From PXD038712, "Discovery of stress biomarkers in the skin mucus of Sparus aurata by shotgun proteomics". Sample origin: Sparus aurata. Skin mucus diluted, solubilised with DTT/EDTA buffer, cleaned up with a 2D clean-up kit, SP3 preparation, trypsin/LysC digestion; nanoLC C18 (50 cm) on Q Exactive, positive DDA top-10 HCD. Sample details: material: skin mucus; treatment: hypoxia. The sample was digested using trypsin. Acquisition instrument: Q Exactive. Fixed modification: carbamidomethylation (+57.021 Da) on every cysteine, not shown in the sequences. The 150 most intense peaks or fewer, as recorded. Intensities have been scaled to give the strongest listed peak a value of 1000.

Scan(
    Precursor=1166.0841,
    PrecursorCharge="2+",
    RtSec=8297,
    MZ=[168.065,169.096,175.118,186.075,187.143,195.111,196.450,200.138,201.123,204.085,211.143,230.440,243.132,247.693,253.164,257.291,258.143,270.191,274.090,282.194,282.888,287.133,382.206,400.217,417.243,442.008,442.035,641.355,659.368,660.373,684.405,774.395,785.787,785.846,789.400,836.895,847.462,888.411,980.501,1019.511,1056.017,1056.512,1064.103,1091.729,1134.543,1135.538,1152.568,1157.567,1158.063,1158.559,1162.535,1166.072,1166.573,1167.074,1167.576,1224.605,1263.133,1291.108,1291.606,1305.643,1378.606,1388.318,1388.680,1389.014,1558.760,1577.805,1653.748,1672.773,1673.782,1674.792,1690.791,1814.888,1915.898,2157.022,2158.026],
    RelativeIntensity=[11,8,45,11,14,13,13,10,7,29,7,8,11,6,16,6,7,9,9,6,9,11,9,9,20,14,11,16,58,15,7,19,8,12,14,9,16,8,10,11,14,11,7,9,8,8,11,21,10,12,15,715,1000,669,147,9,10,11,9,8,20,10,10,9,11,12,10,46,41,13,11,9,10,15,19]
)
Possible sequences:
1) IRELEAQISEMQEDLELER (0.90)
Molecular formula: C97H163N27O37S; Precursor mass error: +4.8 ppm; Backbone bonds with an ion: 8 of 18; Source protein: Myosin-9 (MYH9, A0A671YDP7); Location: 1132-1150; Measured neutral mass: 2330.154 Da
Peak identities: y(1) (175.118), y(3) (417.243), y(5) (659.368), y(6) (774.395), y(9) (1162.535), y(11) (1378.606), y(14) (1690.791), b(2) (270.191), b(5) (641.355), b(14) (1672.773), b(14)++ (836.895), b(18) (2157.022), y(2)-NH3 (287.133), y(3)-NH3 (400.217), y(16)-NH3 (1915.898), b(2)-NH3 (253.164), b(3)-NH3 (382.206), parent-NH3++ (1157.567), parent++ (1166.072), int IS (201.123), int EL (243.132), y(5) isotope (660.373), parent-NH3++ isotope (1158.063), parent-NH3++ 2nd isotope (1158.559), parent++ isotope (1166.573), parent++ 2nd isotope (1167.074), parent++ 3rd isotope (1167.576), b(14) isotope (1673.782), b(14) 2nd isotope (1674.792), b(18) isotope (2158.026)